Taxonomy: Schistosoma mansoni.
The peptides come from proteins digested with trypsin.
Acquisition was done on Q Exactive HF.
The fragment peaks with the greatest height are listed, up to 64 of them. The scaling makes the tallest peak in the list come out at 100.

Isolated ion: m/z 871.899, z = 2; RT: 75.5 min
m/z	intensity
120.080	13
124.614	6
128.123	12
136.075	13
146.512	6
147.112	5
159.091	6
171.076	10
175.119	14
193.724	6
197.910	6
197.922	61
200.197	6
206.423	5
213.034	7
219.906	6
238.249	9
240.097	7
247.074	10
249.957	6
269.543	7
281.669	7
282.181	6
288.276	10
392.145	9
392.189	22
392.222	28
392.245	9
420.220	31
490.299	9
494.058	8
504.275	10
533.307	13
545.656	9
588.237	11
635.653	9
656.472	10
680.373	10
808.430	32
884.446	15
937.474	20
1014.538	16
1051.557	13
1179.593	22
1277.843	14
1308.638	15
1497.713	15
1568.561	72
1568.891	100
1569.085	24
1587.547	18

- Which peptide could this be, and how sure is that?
  DMSTEELEQFISTGR - almost certain

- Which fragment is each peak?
  imm(F) at 120.080 | y1 at 175.119 | b2 at 247.074 | y4 at 420.220 | y5 at 533.307 | y6 at 680.373 | y7 at 808.430 | y8 at 937.474 | y10 at 1179.593 | y11 at 1308.638

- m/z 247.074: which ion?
  The ion b2 accounts for m/z 247.074: the first 2 residues (DM), charge 1+.

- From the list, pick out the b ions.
  b2.

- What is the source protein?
  Isoleucine--tRNA ligase, cytoplasmic (A0A3Q0KEX5), residues 946 to 960.

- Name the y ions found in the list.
  y1, y4, y5, y6, y7, y8, y10 and y11.